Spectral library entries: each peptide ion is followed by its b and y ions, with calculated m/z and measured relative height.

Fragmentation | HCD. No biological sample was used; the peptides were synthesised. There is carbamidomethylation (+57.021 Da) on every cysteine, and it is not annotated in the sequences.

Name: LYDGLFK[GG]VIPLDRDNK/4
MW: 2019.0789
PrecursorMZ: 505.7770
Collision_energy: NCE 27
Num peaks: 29
147.113 14 y1
261.156 37 y2
266.646 4 y4 2+
277.155 23 b2
429.227 100 y7 2+
437.917 13 y10 3+
449.203 3 b4
485.769 26 y8 2+
486.940 22 y11 3+
524.635 11 y12 3+
525.785 4 b8 2+
532.284 4 y4
535.304 34 y9 2+
543.642 5 y13 3+
562.287 7 b5
581.984 54 y14 3+
582.327 47 b9 2+
636.339 54 y15 3+
647.311 7 y5
656.373 29 y10 2+
729.907 28 y11 2+
760.395 7 y6
814.960 9 y13 2+
857.448 92 y7
872.473 22 y14 2+
937.494 11 b15 2+
970.532 5 y8
1050.562 8 b8
1069.600 6 y9

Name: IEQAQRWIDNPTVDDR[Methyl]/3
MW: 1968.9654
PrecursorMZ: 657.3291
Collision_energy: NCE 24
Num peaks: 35
189.135 5 y1
243.134 38 b2
304.162 15 y2
358.682 62 y6 2+
363.698 5 b6 2+
371.193 14 b3
415.704 11 y7 2+
419.188 13 y3
442.230 5 b4
456.738 19 b7 2+
473.217 2 y8 2+
513.280 14 b8 2+
518.257 17 y4
529.759 1 y9 2+
570.288 3 b5
570.793 19 b9 2+
619.305 32 y5
622.799 1 y10 2+
627.815 22 b10 2+
676.341 3 b11 2+
700.849 13 y11 2+
716.357 64 y6
726.389 9 b6
726.865 3 b12 2+
764.879 23 y12 2+
800.397 47 y13 2+
830.400 21 y7
864.427 100 y14 2+
912.469 14 b7
928.948 28 y15 2+
945.427 34 y8
1025.553 11 b8
1058.511 4 y9
1140.580 13 b9
1254.623 21 b10

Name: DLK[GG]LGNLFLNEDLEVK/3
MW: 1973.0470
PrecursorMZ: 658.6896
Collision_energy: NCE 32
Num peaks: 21
147.113 23 y1
229.118 23 b2
246.181 26 y2
375.224 21 y3
434.748 4 b7 2+
471.256 35 b3
480.256 4 y8 2+
488.308 20 y4
508.282 4 b8 2+
584.340 14 b4
603.335 34 y5
732.377 34 y6
755.405 26 b6
846.420 100 y7
868.489 42 b7
873.475 8 y14 2+
959.504 76 y8
1015.557 23 b8
1106.573 29 y9
1219.657 3 y10
1390.721 5 y12

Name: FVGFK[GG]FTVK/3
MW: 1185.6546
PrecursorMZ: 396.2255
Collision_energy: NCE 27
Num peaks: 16
147.113 61 y1
246.181 31 y2
247.144 54 b2
247.652 3 y4 2+
304.166 11 b3
347.229 41 y3
368.721 10 y5 2+
442.255 99 y6 2+
451.234 2 b4
470.766 40 y7 2+
494.297 100 y4
520.300 15 y8 2+
693.372 3 b5
736.435 67 y5
883.504 28 y6
940.525 18 y7

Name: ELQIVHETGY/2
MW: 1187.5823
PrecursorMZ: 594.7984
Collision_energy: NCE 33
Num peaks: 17
182.081 100 y1
239.103 64 y2
243.134 22 b2
340.150 11 y3
371.193 33 b3
469.193 7 y4
473.735 1 y8 2+
484.277 9 b4
583.345 5 b5
606.252 97 y5
705.320 62 y6
720.404 8 b6
818.404 49 y7
849.446 8 b7
946.463 26 y8
950.494 7 b8
1007.516 5 b9